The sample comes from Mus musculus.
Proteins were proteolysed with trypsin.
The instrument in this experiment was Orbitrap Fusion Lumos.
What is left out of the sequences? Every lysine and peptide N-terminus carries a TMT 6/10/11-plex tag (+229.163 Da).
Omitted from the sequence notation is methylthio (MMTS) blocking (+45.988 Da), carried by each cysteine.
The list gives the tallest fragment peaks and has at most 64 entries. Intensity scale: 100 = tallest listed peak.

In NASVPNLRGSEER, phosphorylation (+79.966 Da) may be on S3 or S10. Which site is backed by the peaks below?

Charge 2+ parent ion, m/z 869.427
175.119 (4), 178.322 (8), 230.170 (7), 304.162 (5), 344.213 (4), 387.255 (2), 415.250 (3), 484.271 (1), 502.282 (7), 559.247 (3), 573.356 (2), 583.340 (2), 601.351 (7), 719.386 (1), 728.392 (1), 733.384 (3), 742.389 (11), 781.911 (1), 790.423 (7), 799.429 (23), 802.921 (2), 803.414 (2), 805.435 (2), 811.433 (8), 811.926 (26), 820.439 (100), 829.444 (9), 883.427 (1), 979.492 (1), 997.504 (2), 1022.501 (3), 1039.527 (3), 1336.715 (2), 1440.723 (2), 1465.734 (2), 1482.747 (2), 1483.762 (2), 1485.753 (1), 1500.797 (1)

b(3) at 502.282 and b(4) at 601.351 can be matched with the modification on S10, but not with it on S3. It is on S10, making the peptide NASVPNLRGS(+79.97)EER.

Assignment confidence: very high, 99%
Ion assignments: 175.119 [y(1) +R] | 304.162 [y(2) +E] | 344.213 [b(1) +N] | 415.250 [b(2) +A] | 502.282 [b(3) +S] | 601.351 [b(4) +V] | 559.247 [y(5)-H3PO4] | 1039.527 [y(9)-H3PO4] | 484.271 [b(3)-H2O] | 583.340 [b(4)-H2O] | 1336.715 [b(11)-H3PO4] | 733.384 [b(12)-H3PO4^2+] | 387.255 [a(2)] | 573.356 [a(4)] | 820.439 [prec-H3PO4^2+] | 230.170 [tag ion]